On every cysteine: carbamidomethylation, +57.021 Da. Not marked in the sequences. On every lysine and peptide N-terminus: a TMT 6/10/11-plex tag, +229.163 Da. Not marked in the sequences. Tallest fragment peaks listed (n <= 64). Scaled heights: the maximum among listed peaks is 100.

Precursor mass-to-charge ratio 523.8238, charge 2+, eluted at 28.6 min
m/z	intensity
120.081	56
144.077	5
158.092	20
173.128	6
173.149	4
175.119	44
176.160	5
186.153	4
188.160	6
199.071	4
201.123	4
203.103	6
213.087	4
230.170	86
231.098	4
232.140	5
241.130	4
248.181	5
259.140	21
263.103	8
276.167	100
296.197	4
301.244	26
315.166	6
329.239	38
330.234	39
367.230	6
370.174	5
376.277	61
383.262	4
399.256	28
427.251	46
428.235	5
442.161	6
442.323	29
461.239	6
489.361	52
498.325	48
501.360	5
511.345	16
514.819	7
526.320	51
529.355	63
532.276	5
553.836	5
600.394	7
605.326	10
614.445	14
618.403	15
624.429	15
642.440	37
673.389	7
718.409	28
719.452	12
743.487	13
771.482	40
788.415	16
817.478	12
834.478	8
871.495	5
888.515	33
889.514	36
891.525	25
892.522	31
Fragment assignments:
158.092: y1-NH3
175.119: y1
230.170: whole tag
259.140: y2-NH3
276.167: y2
301.244: a1
329.239: b1
442.323: b2
501.360: a3
511.345: b3-H2O
514.819: parent-H2O^2
529.355: b3
605.326: y5
614.445: a4
624.429: b4-H2O
642.440: b4
718.409: y6
743.487: a5
771.482: b5
Interpretation: VLSLETR, probability 80% / VLSIETR, probability 20%
The sequence fits with Ile and with Leu.

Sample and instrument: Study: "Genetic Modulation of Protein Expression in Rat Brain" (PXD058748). The analysed material came from Rattus norvegicus. Digested with trypsin. The fragmentation method was HCD, and the measurements were made on Orbitrap Fusion.